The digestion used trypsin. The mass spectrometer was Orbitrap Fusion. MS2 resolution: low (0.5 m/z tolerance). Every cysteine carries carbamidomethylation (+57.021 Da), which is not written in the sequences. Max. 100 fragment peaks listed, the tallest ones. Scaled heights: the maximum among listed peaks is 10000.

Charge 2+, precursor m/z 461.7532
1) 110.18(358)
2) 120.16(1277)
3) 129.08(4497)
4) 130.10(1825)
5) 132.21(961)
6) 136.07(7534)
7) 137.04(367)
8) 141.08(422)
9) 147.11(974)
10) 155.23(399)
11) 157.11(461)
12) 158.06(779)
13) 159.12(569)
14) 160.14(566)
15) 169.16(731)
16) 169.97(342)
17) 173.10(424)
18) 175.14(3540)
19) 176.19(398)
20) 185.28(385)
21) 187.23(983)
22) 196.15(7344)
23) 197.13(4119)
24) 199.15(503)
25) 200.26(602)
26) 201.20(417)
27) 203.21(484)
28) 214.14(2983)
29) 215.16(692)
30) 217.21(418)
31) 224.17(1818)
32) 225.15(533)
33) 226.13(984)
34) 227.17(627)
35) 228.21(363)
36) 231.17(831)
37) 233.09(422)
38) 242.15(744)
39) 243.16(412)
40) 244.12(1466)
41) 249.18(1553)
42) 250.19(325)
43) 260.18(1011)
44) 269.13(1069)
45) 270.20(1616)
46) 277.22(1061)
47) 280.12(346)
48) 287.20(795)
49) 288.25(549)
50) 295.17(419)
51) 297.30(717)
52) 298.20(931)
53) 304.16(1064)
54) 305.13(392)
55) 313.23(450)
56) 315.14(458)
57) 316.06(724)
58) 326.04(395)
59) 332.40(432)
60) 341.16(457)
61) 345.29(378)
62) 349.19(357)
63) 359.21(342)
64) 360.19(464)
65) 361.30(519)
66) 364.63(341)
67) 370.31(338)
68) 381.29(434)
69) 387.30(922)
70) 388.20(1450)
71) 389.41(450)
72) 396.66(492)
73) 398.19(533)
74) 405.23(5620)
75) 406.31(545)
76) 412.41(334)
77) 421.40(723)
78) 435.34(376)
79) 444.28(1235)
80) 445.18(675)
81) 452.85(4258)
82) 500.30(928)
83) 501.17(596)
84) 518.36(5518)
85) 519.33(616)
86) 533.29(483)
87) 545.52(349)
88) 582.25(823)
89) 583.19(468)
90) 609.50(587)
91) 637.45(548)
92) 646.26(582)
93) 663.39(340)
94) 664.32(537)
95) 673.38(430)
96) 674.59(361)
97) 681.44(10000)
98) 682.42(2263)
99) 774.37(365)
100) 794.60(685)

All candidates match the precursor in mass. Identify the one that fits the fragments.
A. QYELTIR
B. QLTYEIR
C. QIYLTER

C = QIYLTER. Ion matches (b and y): 7 for A, 7 for B and 9 for C.

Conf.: secure, 99%
Interpreted peaks: 136.07 is Imm-Y | 157.11 is y1-H2O | 158.06 is y1-NH3 | 175.14 is y1 | 214.14 is a2 | 224.17 is b2-H2O | 242.15 is b2 | 287.20 is y2-NH3 | 304.16 is y2 | 387.30 is b3-H2O or y3-H2O | 388.20 is b3-NH3 or y3-NH3 | 405.23 is y3 or b3 | 452.85 is p-H2O++ | 500.30 is b4-H2O or y4-H2O | 518.36 is y4 | 519.33 is y4 isotope | 663.39 is y5-H2O | 664.32 is y5-NH3 | 681.44 is y5 | 682.42 is y5 isotope